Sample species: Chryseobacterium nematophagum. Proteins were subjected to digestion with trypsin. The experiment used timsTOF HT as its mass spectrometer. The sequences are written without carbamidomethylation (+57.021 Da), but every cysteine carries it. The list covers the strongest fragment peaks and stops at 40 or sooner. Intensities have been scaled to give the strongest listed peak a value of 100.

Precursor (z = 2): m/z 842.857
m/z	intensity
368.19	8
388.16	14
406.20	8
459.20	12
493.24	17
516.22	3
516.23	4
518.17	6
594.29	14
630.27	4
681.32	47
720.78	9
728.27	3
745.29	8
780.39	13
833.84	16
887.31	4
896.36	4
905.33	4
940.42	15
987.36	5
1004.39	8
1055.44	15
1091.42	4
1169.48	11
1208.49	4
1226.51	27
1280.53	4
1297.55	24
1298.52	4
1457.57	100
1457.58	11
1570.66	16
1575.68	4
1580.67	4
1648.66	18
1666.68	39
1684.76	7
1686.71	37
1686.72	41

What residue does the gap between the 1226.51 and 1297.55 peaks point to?
The residue matching the gap of 71.04 is alanine (A), residue mass 71.04.

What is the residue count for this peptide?
Peptide length = 16 residues.

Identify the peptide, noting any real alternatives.
NLCAGNDCVSTSGSSR
ID confidence: 99%

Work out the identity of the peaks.
1457.57	y14
681.32	y7
1226.51	y12
1297.55	y13
493.24	y5
833.84	parent-H2O++
1570.66	y15
1055.44	y10
940.42	y9
388.16	b3
594.29	y6
780.39	y8
459.20	b4
1169.48	y11
720.78	y14-NH3++
406.20	y4
1004.39	b9
745.29	b7
987.36	b9-NH3
1208.49	y12-H2O
630.27	b6
887.31	b8-H2O
1280.53	y13-NH3
516.23	b5
905.33	b8
1091.42	b10
728.27	b7-NH3

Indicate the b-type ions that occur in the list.
b3, b4, b5, b6, b7, b8, b9 and b10.